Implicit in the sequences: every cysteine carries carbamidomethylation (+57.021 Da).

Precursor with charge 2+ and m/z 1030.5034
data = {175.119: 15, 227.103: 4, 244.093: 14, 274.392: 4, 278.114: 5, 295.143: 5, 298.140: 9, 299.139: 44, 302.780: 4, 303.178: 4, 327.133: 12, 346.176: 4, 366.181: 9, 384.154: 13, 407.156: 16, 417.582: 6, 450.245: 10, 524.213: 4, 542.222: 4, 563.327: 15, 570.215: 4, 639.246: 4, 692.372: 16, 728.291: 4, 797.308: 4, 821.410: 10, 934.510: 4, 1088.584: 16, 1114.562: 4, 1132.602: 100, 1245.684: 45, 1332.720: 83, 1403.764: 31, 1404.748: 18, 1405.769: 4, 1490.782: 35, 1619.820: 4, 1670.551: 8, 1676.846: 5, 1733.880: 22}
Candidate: YYGGESASITPLEELFQR [0.99]
Error: +1.2 ppm | Explained intensity: 84% | From protein: Rab GDP dissociation inhibitor (Gdi, Q24349) | Position in protein: 39-56
Matched peaks:
y1	175.119
int. GGE	244.093
int. YGG	278.114
a2	299.139
y2	303.178
b2	327.133
b3	384.154
int. YGGE	407.156
y3	450.245
a5	542.222
y4	563.327
b5	570.215
b6-H2O	639.246
y5	692.372
b7	728.291
b8-H2O	797.308
y6	821.410
y7	934.510
y9	1132.602
y10	1245.684
y11	1332.720
y12	1403.764
y13	1490.782
y14	1619.820
y15	1676.846
y16	1733.880

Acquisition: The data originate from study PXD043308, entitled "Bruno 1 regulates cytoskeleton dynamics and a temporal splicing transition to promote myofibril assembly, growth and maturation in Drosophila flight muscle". The sample was taken from Drosophila melanogaster. Sample details: material: flight muscle. The sample was digested using trypsin. Instrument: Q Exactive HF (fragmentation by HCD).